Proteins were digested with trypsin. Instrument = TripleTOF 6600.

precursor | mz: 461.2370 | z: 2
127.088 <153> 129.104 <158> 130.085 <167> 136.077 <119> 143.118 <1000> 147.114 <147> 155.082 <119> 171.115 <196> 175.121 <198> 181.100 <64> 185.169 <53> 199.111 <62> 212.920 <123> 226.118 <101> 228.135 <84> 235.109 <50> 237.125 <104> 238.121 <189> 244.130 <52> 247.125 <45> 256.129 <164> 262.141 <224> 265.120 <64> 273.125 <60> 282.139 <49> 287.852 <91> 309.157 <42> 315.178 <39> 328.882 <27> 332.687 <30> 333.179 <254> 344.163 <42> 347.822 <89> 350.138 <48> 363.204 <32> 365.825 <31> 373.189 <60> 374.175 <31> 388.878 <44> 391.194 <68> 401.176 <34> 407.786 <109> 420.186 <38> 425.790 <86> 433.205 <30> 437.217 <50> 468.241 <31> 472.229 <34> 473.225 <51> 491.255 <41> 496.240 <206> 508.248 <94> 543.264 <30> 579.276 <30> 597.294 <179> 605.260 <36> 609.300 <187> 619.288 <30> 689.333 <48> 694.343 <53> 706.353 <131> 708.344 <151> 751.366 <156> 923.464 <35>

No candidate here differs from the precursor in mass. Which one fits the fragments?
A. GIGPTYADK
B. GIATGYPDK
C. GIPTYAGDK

Answer: A
How many b and y ions does each candidate match? 9 for A, 5 for B and 4 for C.

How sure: 99%
Matched peaks:
147.11 y1
262.14 y2
333.18 y3
496.24 y4
597.29 y5
694.34 y6
751.37 y7
171.12 b2
228.14 b3
129.10 y1-H2O
130.09 y1-NH3
244.13 y2-H2O
579.28 y5-H2O
143.12 a2
127.09 int. GP-CO
155.08 int. GP
181.10 int. PT-H2O
199.11 int. PT
235.11 int. YA
237.13 int. TY-CO
238.12 int. GPT-H2O
256.13 int. GPT
265.12 int. TY
350.14 int. YAD
136.08 immonium Y